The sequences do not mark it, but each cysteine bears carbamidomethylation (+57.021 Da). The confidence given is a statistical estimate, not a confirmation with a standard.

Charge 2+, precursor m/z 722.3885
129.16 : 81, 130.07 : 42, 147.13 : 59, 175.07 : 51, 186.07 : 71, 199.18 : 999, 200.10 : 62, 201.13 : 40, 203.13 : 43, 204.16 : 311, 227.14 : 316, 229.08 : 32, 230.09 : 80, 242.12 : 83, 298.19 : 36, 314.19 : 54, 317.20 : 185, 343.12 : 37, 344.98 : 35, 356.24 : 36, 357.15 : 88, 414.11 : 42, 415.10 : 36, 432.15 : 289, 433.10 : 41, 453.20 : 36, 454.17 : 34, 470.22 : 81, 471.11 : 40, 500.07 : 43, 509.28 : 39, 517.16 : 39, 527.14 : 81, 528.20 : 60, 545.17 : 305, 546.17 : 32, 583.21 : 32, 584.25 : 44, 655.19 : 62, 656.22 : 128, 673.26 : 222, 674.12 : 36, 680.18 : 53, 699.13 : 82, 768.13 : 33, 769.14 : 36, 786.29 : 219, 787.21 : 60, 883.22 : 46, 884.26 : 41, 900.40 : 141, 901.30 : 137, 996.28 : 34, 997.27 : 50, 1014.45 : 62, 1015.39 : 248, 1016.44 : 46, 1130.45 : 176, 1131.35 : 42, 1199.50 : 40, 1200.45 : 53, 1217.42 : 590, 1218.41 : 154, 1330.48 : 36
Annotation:
mz,ion
147.13,y1 +K
204.16,y2 +G
317.20,y3 +I
432.15,y4 +D
545.17,y5 +L
673.26,y6 +Q
786.29,y7 +I
900.40,y8 +N
1015.39,y9 +N[Deamidated]
1130.45,y10 +D
1217.42,y11 +S
1330.48,y12 +L
227.14,b2 +LL
314.19,b3 +S
129.16,y1-H2O
186.07,y2-H2O
414.11,y4-H2O
655.19,y6-H2O
656.22,y6-NH3
1199.50,y11-H2O
1200.45,y11-NH3
527.14,b5-NH3
199.18,a2
433.10,y4 isotope
546.17,y5 isotope
674.12,y6 isotope
787.21,y7 isotope
1016.44,y9 isotope
1131.35,y10 isotope
1218.41,y11 isotope
Leading candidate: LLSDN[Deamidated]NIQLDIGK [75%]; alternatively LLSDNN[Deamidated]IQLDIGK [25%]

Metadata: Species sampled: Plasmodium berghei anka. Conditions of this sample: strain: ANKA; extract: anti-HA co-immunoprecipitation. Fragment masses are of low resolution, good to about 0.5 m/z.